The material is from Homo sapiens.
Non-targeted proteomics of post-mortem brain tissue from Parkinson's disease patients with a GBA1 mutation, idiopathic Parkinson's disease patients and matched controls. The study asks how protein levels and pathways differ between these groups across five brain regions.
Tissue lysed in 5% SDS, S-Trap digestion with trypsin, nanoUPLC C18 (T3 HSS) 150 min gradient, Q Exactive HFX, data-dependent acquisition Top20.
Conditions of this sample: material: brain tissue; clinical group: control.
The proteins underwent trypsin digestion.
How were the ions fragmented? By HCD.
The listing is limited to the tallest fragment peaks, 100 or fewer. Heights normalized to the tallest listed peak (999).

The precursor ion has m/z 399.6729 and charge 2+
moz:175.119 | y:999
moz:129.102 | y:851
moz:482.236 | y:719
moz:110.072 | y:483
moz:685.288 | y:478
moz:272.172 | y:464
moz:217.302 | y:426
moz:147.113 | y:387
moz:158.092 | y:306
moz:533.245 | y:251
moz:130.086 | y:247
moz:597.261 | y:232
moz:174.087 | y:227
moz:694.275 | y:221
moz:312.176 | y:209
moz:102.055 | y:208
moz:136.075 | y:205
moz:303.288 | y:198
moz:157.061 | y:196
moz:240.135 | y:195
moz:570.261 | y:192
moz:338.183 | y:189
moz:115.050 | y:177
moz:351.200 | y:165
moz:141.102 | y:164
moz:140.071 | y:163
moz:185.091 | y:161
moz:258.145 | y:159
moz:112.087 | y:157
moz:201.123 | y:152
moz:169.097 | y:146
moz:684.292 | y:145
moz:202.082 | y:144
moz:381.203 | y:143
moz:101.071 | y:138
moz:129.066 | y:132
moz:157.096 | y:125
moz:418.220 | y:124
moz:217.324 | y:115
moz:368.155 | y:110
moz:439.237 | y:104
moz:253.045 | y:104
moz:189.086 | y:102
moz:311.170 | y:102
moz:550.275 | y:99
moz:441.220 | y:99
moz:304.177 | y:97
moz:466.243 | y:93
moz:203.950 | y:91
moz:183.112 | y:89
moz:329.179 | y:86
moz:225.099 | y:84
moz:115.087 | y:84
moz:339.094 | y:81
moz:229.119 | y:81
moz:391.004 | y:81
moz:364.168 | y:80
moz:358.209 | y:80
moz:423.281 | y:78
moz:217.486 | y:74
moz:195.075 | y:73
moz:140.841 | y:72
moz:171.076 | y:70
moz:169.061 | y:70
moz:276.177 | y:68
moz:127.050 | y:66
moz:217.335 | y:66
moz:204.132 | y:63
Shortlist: {"NSDGSYR": 0.98}
Precursor mass error: +1.1 ppm | Intensity explained: 26% | Backbone bonds with an ion: 5 of 6 | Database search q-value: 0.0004 | From protein: Plasma membrane calcium-transporting ATPase 1 (ATP2B1, P20020) | Residues: 591-597 | Protein's organism: Homo sapiens
Annotated peaks:
112.09  immonium R-NH3
136.08  immonium Y
158.09  y1-NH3
174.09  a2
175.12  y1
202.08  b2
338.18  y2
482.24  y4
597.26  y5
684.29  y6